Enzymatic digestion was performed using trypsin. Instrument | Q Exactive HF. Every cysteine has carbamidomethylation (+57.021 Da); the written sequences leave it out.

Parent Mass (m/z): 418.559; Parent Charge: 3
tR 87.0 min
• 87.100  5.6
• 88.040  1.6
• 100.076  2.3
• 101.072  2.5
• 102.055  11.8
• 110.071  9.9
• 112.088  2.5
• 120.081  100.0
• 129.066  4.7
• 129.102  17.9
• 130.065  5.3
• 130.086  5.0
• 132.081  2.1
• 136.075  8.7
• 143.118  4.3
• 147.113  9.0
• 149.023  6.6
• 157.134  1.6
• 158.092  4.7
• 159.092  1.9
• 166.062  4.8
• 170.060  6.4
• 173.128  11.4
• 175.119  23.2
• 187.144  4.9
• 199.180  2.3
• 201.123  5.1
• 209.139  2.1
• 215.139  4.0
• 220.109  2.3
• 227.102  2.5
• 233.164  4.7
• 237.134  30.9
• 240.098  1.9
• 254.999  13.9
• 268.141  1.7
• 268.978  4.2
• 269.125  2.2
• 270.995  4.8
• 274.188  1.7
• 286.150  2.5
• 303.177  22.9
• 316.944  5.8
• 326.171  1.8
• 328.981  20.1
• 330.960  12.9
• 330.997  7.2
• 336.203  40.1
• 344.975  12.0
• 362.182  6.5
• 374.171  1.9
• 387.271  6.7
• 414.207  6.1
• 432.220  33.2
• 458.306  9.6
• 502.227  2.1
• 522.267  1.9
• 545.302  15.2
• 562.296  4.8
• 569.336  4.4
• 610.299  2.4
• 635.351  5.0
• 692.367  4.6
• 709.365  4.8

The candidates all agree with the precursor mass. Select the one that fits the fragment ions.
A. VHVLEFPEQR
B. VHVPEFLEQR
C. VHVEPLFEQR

The peptide is VHVPEFLEQR (B). The counts of b and y ions that match are 5 for A, 9 for B and 7 for C.

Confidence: very high
Peak identities: 175.119 y1 +R; 303.177 y2 +Q; 432.220 y3 +E; 545.302 y4 +L; 692.367 y5 +F; 237.134 b2 +VH; 336.203 b3 +V; 562.296 b5 +PE; 709.365 b6 +F; 158.092 y1-NH3; 286.150 y2-NH3; 414.207 y3-H2O; 209.139 a2; 227.102 PE internal; 326.171 VPE internal; 374.171 PEF internal; 101.072 Q immonium; 102.055 E immonium; 110.071 H immonium; 112.088 R-NH3 immonium; 120.081 F immonium